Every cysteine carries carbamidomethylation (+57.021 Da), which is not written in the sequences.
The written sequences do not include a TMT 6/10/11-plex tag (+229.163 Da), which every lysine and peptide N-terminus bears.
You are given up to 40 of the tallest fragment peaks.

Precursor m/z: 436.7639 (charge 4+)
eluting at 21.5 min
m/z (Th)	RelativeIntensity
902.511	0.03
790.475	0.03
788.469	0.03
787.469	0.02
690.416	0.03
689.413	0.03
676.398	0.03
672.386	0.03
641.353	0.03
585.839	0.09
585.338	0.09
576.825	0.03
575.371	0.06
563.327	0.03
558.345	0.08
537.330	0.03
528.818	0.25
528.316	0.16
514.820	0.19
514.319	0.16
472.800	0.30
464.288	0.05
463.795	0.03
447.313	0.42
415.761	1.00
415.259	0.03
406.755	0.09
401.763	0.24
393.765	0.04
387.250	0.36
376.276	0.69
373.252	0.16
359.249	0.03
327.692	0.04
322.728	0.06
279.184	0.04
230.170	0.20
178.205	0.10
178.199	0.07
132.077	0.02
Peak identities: 376.276 [y1], 447.313 [y2], 575.371 [y3], 689.413 [y4], 322.728 [b2(2+)], 387.250 [b3(2+)], 415.761 [b4(2+)], 464.288 [b5(2+)], 528.316 [b6(2+)], 585.338 [b7(2+)], 359.249 [y1-NH3], 558.345 [y3-NH3], 672.386 [y4-NH3], 406.755 [b4-H2O(2+)], 576.825 [b7-NH3(2+)], 230.170 [whole tag], 585.839 [b7(2+) M+1]
Best candidate: KGEGPQNQAK (prob. 0.99)
Chemical formula: C67[13C]12H133N18[15N]3O22; Calculated mass: 1743.0248 Da; Matched intensity: 64%; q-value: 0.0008; Protein match: Ribosome-binding protein 1 (Rrbp1, Q99PL5); Protein positions: 662-671; Neutral mass: 1743.026 Da

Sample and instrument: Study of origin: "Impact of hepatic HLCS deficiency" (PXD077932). The sample originates from Mus musculus. Conditions of this sample: run type: fraction series; material: liver; genotype: Hlcs floxed; time: 24 h fasted; tmt mix: eGFP-injected control and iCre-injected Hlcs liver knockout; fraction: 7. Cleavage enzyme: trypsin. MS instrument: Orbitrap Fusion Lumos | fragmentation: HCD.